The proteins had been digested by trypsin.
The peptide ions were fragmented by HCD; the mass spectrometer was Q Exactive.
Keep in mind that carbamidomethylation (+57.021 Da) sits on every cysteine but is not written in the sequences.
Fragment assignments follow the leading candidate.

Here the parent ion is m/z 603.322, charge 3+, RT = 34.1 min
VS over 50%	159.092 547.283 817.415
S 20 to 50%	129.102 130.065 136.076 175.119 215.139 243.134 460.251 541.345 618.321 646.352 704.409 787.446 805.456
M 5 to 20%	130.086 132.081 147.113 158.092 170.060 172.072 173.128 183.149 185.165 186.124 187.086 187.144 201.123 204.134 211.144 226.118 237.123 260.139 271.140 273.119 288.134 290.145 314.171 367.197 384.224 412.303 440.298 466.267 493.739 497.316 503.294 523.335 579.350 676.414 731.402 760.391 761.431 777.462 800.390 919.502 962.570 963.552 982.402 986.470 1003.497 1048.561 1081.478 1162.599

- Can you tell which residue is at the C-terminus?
  The residue is arginine (R).

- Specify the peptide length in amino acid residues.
  A total of 16 residues.

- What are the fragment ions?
  136.076 = Imm-Y; 158.092 = y1-NH3; 159.092 = Imm-W; 172.072 = int. GN; 175.119 = y1; 187.144 = int. IT-CO; 215.139 = int. IT; 260.139 = int. TW-CO; 271.140 = int. GNV; 273.119 = y2-NH3; 288.134 = int. TW; 290.145 = y2; 412.303 = a4; 440.298 = b4; 460.251 = y4; 493.739 = y9-NH3 2+; 523.335 = b5-H2O; 541.345 = b5; 547.283 = y5; 646.352 = y6; 676.414 = a6; 704.409 = b6; 760.391 = y7; 777.462 = a7; 787.446 = b7-H2O; 800.390 = y8-NH3; 805.456 = b7; 817.415 = y8; 986.470 = y9-NH3; 1003.497 = y9; 1048.561 = b9; 1162.599 = b10

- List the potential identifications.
  RGLITYTWGNVSGIDR - secure